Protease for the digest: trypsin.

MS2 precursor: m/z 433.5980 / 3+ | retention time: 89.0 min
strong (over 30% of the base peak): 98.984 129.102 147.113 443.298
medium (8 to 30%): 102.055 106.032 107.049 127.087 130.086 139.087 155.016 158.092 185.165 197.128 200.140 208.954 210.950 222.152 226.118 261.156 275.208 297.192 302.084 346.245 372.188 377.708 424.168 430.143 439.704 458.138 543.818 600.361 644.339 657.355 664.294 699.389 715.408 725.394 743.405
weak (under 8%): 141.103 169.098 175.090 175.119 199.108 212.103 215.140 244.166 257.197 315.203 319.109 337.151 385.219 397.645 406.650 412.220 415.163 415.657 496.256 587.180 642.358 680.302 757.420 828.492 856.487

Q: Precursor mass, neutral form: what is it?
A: 1297.772 Da. Working: subtract the proton mass 1.00728 from the m/z, then multiply by 3.

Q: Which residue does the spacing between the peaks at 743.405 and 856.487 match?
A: The interval measures 113.082 and matches leucine or isoleucine (L/I), residue mass 113.084.

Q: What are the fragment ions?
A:
- y1, 147.113
- y2, 275.208
- y3, 346.245
- y4, 443.298
- y4++, 222.152
- y10++, 543.818
- y11++, 600.361
- b6, 642.358
- b7, 743.405
- b8, 856.487
- y1-H2O, 129.102
- y1-NH3, 130.086
- y2-H2O, 257.197
- b7-H2O, 725.394
- a2, 185.165
- a7, 715.408
- a8, 828.492
- int(PAK), 297.192
- int(IDR), 385.219

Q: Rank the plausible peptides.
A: VIDRGTTIPAKK
Chance of being right: 99%
Also possible: none close